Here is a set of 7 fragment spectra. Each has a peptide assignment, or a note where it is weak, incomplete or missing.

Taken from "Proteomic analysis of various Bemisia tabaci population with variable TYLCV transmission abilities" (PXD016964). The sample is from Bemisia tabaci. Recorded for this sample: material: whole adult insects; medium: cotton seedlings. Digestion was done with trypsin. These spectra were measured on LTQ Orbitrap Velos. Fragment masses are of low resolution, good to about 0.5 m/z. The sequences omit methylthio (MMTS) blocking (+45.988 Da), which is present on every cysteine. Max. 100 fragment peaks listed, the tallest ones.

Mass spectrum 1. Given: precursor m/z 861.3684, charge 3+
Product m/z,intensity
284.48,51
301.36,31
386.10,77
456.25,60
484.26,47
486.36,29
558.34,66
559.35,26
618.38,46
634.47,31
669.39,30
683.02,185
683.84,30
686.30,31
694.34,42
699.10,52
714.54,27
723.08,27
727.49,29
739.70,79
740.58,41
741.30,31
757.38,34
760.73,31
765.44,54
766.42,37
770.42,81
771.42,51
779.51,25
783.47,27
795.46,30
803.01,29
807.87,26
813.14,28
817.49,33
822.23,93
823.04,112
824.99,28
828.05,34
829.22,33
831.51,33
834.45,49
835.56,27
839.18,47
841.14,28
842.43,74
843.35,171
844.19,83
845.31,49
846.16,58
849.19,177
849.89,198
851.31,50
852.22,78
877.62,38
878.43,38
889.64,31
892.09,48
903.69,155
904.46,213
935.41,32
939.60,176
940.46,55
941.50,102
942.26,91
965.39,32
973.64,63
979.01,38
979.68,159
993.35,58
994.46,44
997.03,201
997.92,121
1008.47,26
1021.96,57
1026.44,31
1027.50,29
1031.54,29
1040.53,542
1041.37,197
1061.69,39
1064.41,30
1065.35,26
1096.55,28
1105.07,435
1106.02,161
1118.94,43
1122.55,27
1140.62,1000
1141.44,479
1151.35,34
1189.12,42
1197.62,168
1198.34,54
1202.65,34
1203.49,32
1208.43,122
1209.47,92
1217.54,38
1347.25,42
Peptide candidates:
* WNAESDAYYTLCMTDPDAPSRK picked at isotope +2 99%
Elemental formula: C110H162N28O38S3
Calculated monoisotopic mass: 2579.0767 Da
Share of listed intensity explained: 36%
Bond coverage: 10 of 21
Measured neutral mass: 2581.083 Da (M+2 peak)
Assigned peaks: y5 at 558.34, y7 +PD at 770.42, y14 2+ at 822.23, y15 2+ +Y at 903.69, y16 2+ +A at 939.60, y17 2+ +D at 997.03, y18 2+ +S at 1040.53, y19 2+ +E at 1105.07, y20 2+ +A at 1140.62, y21 2+ +N at 1197.62, b21-H2O 2+ at 1208.43, y7 iso1 at 771.42

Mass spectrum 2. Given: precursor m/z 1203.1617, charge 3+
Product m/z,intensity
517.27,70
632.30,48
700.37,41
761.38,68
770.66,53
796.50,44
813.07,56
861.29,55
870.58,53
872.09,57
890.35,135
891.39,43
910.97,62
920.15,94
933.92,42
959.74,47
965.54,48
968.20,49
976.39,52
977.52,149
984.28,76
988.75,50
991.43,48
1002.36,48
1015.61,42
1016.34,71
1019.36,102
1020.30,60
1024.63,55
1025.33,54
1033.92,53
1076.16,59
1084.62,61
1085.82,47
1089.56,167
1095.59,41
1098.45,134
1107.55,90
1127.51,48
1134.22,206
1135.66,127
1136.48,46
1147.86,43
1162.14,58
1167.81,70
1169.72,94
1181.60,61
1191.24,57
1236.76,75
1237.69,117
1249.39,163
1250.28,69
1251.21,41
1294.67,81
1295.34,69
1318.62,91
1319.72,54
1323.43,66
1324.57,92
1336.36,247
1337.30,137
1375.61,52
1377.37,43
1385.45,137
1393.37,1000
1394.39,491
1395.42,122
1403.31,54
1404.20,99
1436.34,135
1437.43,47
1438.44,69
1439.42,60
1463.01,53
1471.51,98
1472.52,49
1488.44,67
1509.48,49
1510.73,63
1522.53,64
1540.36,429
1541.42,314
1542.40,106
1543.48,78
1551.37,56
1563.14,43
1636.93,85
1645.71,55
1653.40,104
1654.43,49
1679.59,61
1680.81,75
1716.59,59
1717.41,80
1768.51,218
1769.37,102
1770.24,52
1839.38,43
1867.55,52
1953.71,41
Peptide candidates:
* FTGGSGSAATKNEDDADDVDLFGSDDEEEDAEAAR picked at isotope +1 99%
Elemental formula: C145H216N40O68
Calculated monoisotopic mass: 3605.4674 Da
Share of listed intensity explained: 61%
Bond coverage: 22 of 34
Measured neutral mass: 3606.463 Da (M+1 peak)
Assigned peaks: y5 at 517.27, y6 +D at 632.30, y7 +E at 761.38, y8 +E at 890.35, y9 +E at 1019.36, y10 +D at 1134.22, y11 +D at 1249.39, y12 +S at 1336.36, y13 +G at 1393.37, y14 +F at 1540.36, y15 +L at 1653.40, y16 +D at 1768.51, y17 +V at 1867.55, y25 2+ at 1385.45, y26 2+ +T at 1436.34, y27 2+ +A at 1471.51, y33 2+ at 1679.59, b14 at 1323.43, b15 +D at 1438.44, b16 +A at 1509.48, b19 2+ +DDV at 920.15, b20 +D at 1953.71, b20 2+ at 977.52, b22 2+ +LF at 1107.55, b23 2+ +G at 1135.66, b26 2+ +SDD at 1294.67, b32 2+ at 1645.71, b34 2+ +AA at 1716.59, y14-H2O at 1522.53, b22-H2O 2+ at 1098.45, b32-H2O 2+ or b32-NH3 2+ at 1636.93, y8 iso1 at 891.39, y9 iso1 at 1020.30, y11 iso1 at 1250.28, y12 iso1 at 1337.30, y13 iso1 at 1394.39, b15 iso1 at 1439.42, y14 iso1 at 1541.42, y15 iso1 at 1654.43, y16 iso1 at 1769.37

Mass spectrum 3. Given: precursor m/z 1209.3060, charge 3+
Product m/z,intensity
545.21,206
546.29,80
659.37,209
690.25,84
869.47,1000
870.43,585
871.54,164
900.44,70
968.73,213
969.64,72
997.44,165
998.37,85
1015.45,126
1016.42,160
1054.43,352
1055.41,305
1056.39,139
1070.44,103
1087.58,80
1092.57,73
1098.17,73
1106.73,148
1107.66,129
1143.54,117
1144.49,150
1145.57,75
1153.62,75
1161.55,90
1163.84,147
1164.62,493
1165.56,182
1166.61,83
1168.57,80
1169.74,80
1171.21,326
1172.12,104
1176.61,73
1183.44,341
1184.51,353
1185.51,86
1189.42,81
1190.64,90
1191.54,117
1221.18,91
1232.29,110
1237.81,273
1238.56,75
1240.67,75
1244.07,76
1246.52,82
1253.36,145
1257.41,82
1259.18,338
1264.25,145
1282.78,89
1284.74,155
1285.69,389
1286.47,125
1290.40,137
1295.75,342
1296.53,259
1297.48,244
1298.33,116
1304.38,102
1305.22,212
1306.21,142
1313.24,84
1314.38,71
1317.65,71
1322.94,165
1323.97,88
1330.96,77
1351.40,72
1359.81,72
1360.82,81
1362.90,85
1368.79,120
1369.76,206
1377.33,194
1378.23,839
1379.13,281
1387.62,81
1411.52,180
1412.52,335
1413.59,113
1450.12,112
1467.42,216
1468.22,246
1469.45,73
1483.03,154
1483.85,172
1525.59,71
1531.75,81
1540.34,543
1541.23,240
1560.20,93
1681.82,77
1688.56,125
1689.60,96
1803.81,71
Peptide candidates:
* VFN(deam)GSGKPIDKGPPILAEDYLDIEGQPINPWSR picked at isotope +2 80%
* VFNGSGKPIDKGPPILAEDYLDIEGQ(deam)PINPWSR picked at isotope +2 10%
Measured neutral mass: 3624.896 Da (M+2 peak)
Assigned peaks, taking the likeliest candidate: y4 at 545.21, y5 +N at 659.37, y7 +PI at 869.47, y8 +Q at 997.44, y9 +G at 1054.43, y10 +E at 1183.44, y11 +I at 1296.53, y12 +D at 1411.52, y22 2+ at 1240.67, y26 2+ at 1467.42, y28 2+ +GK at 1560.20, b10 at 1016.42, b11 +K at 1144.49, b22 2+ at 1164.62, b23 2+ +I at 1221.18, b24 2+ +E at 1285.69, b26 2+ +GQ at 1378.23, b28 2+ +PI at 1483.03, b29 2+ +N at 1540.34, b31 2+ +PW at 1681.82, y23-H2O 2+ at 1295.75, b12-NH3 at 1184.51, b18-H2O at 1803.81, b21-H2O 2+ at 1098.17, y4 iso1 at 546.29, y7 iso1 at 870.43, b11 iso1 at 1145.57, b12-NH3 iso1 at 1185.51, y11 iso1 at 1297.48

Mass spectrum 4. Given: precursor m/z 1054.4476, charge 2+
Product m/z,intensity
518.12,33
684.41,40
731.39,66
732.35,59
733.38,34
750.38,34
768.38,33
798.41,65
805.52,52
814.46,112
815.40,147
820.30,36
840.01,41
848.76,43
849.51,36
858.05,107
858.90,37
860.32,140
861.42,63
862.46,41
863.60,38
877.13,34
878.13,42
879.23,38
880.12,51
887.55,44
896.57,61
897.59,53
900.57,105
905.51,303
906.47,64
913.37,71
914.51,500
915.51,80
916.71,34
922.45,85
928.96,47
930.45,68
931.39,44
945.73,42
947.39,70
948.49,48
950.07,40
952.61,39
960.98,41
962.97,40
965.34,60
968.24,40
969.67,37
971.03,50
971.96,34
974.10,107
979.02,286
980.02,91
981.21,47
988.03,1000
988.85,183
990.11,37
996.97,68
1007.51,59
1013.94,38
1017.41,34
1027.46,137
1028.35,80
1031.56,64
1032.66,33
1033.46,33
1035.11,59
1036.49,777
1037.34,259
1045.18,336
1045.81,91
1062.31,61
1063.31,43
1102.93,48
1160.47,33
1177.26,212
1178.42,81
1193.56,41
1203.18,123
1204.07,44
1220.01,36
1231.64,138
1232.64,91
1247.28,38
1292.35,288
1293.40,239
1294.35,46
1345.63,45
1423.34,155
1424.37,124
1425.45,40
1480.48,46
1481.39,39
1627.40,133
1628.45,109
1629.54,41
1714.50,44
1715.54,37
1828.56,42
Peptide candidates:
* KKEESEESDDDMGFSLFN picked at isotope +1 99%
Elemental formula: C88H131N21O37S
Calculated monoisotopic mass: 2105.8735 Da
Share of listed intensity explained: 38%
Bond coverage: 11 of 17
Measured neutral mass: 2106.881 Da (M+1 peak)
Assigned peaks: y7 at 815.40, y11 at 1247.28, b7 at 860.32, b8 +S at 947.39, b9 +D at 1062.31, b10 +D at 1177.26, b11 +D at 1292.35, b12 +M at 1423.34, b13 +G at 1480.48, b14 +F at 1627.40, b14 2+ at 814.46, b15 +S at 1714.50, b16 2+ +L at 914.51, b17 2+ +F at 988.03, b7 iso1 at 861.42, b8 iso1 at 948.49, b9 iso1 at 1063.31, b10 iso1 at 1178.42, b11 iso1 at 1293.40, b12 iso1 at 1424.37, b13 iso1 at 1481.39, b14 iso1 at 1628.45, b15 iso1 at 1715.54

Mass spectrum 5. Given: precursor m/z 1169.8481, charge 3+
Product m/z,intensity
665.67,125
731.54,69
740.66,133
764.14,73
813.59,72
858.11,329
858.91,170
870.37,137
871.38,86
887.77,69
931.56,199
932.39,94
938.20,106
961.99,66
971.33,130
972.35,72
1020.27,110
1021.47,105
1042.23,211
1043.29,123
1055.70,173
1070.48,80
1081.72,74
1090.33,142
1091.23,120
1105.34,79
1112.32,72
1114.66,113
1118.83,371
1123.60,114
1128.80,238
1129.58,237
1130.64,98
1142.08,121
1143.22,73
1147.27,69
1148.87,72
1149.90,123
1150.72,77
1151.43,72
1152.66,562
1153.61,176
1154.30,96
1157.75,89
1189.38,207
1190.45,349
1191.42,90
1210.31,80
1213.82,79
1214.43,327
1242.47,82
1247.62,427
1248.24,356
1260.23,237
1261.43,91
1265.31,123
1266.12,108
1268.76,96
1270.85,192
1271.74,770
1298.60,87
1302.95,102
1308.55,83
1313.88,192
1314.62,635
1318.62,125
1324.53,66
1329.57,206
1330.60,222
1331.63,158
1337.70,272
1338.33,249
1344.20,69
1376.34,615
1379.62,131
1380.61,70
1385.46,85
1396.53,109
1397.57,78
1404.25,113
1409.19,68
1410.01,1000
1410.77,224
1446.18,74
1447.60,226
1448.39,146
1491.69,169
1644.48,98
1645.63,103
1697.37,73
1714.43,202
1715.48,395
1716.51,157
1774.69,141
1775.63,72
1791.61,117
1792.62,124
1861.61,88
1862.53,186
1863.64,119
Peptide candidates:
* QTFPGHESDIN(deam)AVTFFPNGWAFATGSDDATCR picked at isotope +1 40%
* QTFPGHESDINAVTFFPNGWAFATGSDDATCR picked at isotope +2 35%
* QTFPGHESDINAVTFFPN(deam)GWAFATGSDDATCR picked at isotope +1 10%
* Q(deam)TFPGHESDINAVTFFPNGWAFATGSDDATCR picked at isotope +1 5%
A deamidated peptide is hard to tell from a heavier isotope of the unmodified one.
Measured neutral mass: 3506.522 Da (M+1 peak)
Assigned peaks, taking the likeliest candidate: y9 at 971.33, y10 +A at 1042.23, y11 +F at 1189.38, y12 +A at 1260.23, y16 at 1714.43, y16 2+ at 858.11, y17 +F at 1861.61, y17 2+ at 931.56, y19 2+ +TF at 1055.70, y20 2+ +V at 1105.34, b10 at 1112.32, b23 2+ at 1268.76, b11-NH3 at 1210.31, b16-H2O 2+ at 887.77, y9 iso1 at 972.35, y10 iso1 at 1043.29, y12 iso1 at 1261.43

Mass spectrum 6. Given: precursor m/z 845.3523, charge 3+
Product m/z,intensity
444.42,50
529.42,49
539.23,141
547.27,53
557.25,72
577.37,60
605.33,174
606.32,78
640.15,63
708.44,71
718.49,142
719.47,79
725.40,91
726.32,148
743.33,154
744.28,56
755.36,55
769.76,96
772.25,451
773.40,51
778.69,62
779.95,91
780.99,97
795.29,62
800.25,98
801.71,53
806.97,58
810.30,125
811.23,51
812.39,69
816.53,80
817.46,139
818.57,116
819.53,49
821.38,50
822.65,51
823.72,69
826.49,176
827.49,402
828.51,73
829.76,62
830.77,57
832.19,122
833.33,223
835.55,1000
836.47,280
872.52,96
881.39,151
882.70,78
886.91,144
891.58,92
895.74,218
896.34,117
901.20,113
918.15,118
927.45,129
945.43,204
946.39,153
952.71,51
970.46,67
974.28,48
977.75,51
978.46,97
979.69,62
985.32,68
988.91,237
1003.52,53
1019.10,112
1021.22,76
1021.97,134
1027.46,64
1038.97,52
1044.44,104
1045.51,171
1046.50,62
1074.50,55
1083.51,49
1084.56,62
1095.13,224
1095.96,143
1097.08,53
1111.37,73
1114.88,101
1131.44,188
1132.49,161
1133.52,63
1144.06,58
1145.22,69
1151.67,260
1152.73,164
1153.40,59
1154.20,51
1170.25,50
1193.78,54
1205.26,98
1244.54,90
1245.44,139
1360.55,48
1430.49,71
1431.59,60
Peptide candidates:
* DNLTLWTSDNQGDGDEPQNQGDN picked at isotope +1 90%
Elemental formula: C101H149N31O46
Calculated monoisotopic mass: 2532.0273 Da
Share of listed intensity explained: 22%
Bond coverage: 7 of 22
Measured neutral mass: 2533.035 Da (M+1 peak)
Assigned peaks: y5 at 547.27, y7 +PQ at 772.25, y8 +E at 901.20, y12 at 1245.44, b5 at 557.25, b6 +W at 743.33, b16 2+ at 881.39, b20 2+ at 1114.88, b5-H2O at 539.23, b6-H2O at 725.40, b6-NH3 at 726.32, b7-H2O at 826.49, b7-NH3 at 827.49, b16-H2O 2+ at 872.52, b6 iso1 at 744.28, y7 iso1 at 773.40, b7-NH3 iso1 at 828.51

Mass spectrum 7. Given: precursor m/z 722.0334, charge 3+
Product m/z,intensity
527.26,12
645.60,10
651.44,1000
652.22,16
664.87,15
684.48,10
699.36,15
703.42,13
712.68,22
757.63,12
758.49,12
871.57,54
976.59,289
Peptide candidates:
* IVPIVEPEVLPDGEHDLDR + a sodium ion in place of a proton (+21.982 Da) (site open) 40%
Measured neutral mass: 2163.078 Da
Assigned peaks: y17 2+ at 976.59, b6 at 651.44